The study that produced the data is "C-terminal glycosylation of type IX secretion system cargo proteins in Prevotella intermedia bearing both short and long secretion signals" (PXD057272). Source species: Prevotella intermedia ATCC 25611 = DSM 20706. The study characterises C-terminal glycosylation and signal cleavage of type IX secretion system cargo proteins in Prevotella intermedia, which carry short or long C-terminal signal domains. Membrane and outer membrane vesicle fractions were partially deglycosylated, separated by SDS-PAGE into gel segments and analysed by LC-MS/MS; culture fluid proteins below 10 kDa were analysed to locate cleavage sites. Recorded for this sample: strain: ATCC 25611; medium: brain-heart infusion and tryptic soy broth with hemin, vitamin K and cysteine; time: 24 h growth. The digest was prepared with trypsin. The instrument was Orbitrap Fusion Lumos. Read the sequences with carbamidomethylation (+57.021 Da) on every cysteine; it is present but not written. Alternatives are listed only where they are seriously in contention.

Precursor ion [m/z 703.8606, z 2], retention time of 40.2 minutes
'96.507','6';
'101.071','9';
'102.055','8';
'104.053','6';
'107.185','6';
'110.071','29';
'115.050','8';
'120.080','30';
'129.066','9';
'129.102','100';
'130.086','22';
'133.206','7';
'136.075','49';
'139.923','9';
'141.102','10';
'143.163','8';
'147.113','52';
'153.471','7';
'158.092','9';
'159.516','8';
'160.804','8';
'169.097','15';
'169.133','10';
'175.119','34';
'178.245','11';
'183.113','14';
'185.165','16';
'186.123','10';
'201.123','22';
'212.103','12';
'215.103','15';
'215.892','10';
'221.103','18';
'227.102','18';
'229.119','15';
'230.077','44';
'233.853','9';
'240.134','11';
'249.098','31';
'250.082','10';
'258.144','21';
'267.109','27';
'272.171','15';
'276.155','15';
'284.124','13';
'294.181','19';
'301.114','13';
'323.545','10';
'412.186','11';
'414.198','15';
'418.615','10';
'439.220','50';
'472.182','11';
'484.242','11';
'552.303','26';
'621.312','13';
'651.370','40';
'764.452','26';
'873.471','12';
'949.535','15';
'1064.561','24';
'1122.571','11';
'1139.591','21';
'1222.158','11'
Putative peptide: GGDLDNAIVIYEK, probability 0.99
PTMs: none | Molecular formula: C62H99N15O22 | Mass error: -1.6 ppm | Share of listed intensity explained: 45% | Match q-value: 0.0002 | Precursor neutral mass: 1405.707 Da
Fragment assignments: 102.055 immonium E | 115.050 b2 | 129.102 y1-18 | 130.086 y1-17 | 136.075 immonium Y | 147.113 y1 | 230.077 b3 | 258.144 y2-18 | 276.155 y2 | 301.114 int. DNA | 414.198 int. LDNA | 439.220 y3 | 552.303 y4 | 651.370 y5 | 764.452 y6 | 949.535 y8 | 1064.561 y9